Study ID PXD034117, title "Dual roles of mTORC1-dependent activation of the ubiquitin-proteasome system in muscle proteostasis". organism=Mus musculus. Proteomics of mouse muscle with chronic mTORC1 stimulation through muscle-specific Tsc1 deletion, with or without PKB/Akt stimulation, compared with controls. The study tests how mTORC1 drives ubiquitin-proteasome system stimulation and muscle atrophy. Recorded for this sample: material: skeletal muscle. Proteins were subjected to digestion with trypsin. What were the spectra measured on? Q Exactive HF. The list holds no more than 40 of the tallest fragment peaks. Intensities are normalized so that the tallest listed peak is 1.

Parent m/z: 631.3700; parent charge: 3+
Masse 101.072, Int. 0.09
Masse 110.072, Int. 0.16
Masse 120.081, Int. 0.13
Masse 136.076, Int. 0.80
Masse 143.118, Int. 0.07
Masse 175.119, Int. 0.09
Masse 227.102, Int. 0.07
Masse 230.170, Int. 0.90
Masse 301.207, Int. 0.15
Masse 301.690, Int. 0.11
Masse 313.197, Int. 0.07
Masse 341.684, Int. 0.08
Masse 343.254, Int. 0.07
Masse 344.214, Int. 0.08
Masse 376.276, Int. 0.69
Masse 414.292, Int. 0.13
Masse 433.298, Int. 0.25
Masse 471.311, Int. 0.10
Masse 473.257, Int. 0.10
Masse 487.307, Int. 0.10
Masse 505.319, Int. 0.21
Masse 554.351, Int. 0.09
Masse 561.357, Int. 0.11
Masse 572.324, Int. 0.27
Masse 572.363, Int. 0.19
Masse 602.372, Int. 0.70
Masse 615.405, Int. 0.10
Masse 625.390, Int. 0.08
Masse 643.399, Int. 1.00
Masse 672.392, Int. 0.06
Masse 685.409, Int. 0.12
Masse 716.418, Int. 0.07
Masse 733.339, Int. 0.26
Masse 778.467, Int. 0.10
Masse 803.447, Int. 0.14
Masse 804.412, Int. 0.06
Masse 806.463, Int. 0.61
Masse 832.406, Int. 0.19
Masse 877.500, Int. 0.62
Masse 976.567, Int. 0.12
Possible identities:
1. [+229.1629]-AIGTAYAVLSNPEK[+229.1629] (prob. 0.99)
Modifications: a TMT 6/10/11-plex tag on the N-terminus and a TMT 6/10/11-plex tag on K14
Molecular formula: C80[13C]8H144N18[15N]2O25
Calculated mass: 1891.0821 Da
Error: +3.2 ppm
From protein: DnaJ homolog subfamily B member 12 (Dnajb12, Q9QYI4)
Organism: Mus musculus
Observed mass: 1891.088 Da
Order taken from the database: none
Fragment annotation:
Masse 101.072, Int. 0.09 ?
Masse 110.072, Int. 0.16 ?
Masse 120.081, Int. 0.13 ?
Masse 136.076, Int. 0.80 Y immonium
Masse 143.118, Int. 0.07 ?
Masse 175.119, Int. 0.09 ?
Masse 227.102, Int. 0.07 int(PE)
Masse 230.170, Int. 0.90 tag ion
Masse 301.207, Int. 0.15 b1
Masse 301.690, Int. 0.11 y3²⁺
Masse 313.197, Int. 0.07 ?
Masse 341.684, Int. 0.08 ?
Masse 343.254, Int. 0.07 ?
Masse 344.214, Int. 0.08 ?
Masse 376.276, Int. 0.69 y1
Masse 414.292, Int. 0.13 b2
Masse 433.298, Int. 0.25 ?
Masse 471.311, Int. 0.10 b3
Masse 473.257, Int. 0.10 ?
Masse 487.307, Int. 0.10 y2-H2O
Masse 505.319, Int. 0.21 y2
Masse 554.351, Int. 0.09 b4-H2O
Masse 561.357, Int. 0.11 ?
Masse 572.324, Int. 0.27 ?
Masse 572.363, Int. 0.19 b4
Masse 602.372, Int. 0.70 y3
Masse 615.405, Int. 0.10 a5
Masse 625.390, Int. 0.08 b5-H2O
Masse 643.399, Int. 1.00 b5
Masse 672.392, Int. 0.06 ?
Masse 685.409, Int. 0.12 ?
Masse 716.418, Int. 0.07 y4
Masse 733.339, Int. 0.26 ?
Masse 778.467, Int. 0.10 a6
Masse 803.447, Int. 0.14 y5
Masse 804.412, Int. 0.06 ?
Masse 806.463, Int. 0.61 b6
Masse 832.406, Int. 0.19 ?
Masse 877.500, Int. 0.62 b7
Masse 976.567, Int. 0.12 b8